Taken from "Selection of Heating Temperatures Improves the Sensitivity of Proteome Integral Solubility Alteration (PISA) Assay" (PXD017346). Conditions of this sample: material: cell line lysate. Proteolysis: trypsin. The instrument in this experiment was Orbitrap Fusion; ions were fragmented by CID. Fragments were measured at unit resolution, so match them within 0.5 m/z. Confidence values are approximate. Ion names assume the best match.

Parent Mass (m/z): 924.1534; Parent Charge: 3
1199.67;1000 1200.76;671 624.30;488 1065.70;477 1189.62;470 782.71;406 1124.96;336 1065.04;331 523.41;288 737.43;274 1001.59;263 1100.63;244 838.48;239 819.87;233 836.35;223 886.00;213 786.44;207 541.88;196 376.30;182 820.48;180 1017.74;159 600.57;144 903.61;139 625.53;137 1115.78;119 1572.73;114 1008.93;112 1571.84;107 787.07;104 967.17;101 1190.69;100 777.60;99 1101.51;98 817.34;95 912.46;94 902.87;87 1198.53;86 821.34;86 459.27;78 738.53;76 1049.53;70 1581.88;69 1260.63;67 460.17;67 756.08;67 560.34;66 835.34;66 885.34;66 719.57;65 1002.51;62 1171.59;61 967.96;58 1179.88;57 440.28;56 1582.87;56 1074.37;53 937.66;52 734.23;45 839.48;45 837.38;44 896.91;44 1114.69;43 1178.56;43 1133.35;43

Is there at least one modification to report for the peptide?
Affirmative: a TMT 6/10/11-plex tag on the N-terminus, oxidation on M20 and a TMT 6/10/11-plex tag on K21.

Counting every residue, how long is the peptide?
21 residues long.

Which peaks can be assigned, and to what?
y1 376.30 | y2 523.41 | y3 624.30 | y5 838.48 | y6 1001.59 | y8 1189.62 | y9 1260.63 | y12 1571.84 | y12++ 786.44 | b7 937.66 | b8 1100.63 | b9 1199.67 | b9++ 600.57 | b12++ 756.08 | b13 1581.88 | b14++ 819.87 | b16++ 967.17 | b18++ 1074.37 | b19++ 1124.96 | b20++ 1198.53 | y7-H2O 1114.69 | y12-H2O++ 777.60 | b13-H2O++ 782.71 | b18-H2O++ 1065.04 | b19-H2O++ 1115.78 | y4 or b5 737.43 | b6 or y13++ 836.35 | y16++ or b17++ 1017.74 | y5 iso1 839.48 | y6 iso1 1002.51 | b8 iso1 1101.51 | y8 iso1 1190.69 | b9 iso1 1200.76 | y12 iso1 1572.73 | b13 iso1 1582.87

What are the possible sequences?
[TMT6plex]-DGTYAVTYVPLTAGMYTLTM[Oxidation]K[TMT6plex] (prob. 99%)

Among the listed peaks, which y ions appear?
y1, y2, y3, y5, y6, y8, y9 and y12.

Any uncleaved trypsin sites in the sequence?
No site was missed.